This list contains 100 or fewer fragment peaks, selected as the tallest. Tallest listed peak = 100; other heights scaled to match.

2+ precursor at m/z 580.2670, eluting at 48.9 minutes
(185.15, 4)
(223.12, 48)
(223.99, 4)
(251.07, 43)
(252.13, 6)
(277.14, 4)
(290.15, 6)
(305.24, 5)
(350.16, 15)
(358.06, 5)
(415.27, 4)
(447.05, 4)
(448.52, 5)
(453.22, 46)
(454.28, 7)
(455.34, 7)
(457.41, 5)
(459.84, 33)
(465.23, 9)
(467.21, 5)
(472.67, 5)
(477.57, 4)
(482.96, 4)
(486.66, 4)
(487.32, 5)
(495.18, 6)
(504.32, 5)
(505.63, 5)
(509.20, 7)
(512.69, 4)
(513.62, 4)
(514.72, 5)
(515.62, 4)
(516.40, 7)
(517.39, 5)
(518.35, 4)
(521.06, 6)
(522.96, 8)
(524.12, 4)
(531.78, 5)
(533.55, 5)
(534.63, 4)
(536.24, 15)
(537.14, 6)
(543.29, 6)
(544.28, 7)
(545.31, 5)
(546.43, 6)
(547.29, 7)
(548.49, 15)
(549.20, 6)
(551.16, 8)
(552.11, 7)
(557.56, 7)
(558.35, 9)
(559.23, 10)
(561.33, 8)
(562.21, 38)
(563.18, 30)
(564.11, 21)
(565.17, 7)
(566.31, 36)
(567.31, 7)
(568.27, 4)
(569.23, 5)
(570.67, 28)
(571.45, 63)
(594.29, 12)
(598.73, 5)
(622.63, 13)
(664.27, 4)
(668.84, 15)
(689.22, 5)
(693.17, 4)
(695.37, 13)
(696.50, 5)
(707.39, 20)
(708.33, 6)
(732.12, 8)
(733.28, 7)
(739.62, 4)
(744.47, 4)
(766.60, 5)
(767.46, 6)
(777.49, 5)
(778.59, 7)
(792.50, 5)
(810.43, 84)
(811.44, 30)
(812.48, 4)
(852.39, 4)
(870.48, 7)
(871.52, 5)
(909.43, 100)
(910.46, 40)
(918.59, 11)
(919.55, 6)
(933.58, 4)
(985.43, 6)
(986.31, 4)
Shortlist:
* SYVDEIYDR, 0.99
Modified residues: none; Formula: C51H74N12O19; Mass error: +0.1 ppm; Share of listed intensity explained: 52%; Backbone bonds with an ion: 7 of 8; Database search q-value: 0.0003
What each peak is: [(223.12, "a2"), (251.07, "b2"), (290.15, "y2"), (350.16, "b3"), (453.22, "y3"), (454.28, "y3 M+1"), (465.23, "b4"), (566.31, "y4"), (567.31, "y4 M+1"), (571.45, "p-H2O 2+"), (594.29, "b5"), (695.37, "y5"), (696.50, "y5 M+1"), (707.39, "b6"), (708.33, "b6 M+1"), (810.43, "y6"), (811.44, "y6 M+1"), (852.39, "b7-H2O"), (870.48, "b7"), (871.52, "b7 M+1"), (909.43, "y7"), (910.46, "y7 M+1"), (985.43, "b8"), (986.31, "b8 M+1")]

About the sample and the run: The protease here was trypsin. Frag. method: CID. Low-resolution MS/MS; allow 0.5 m/z on fragment masses.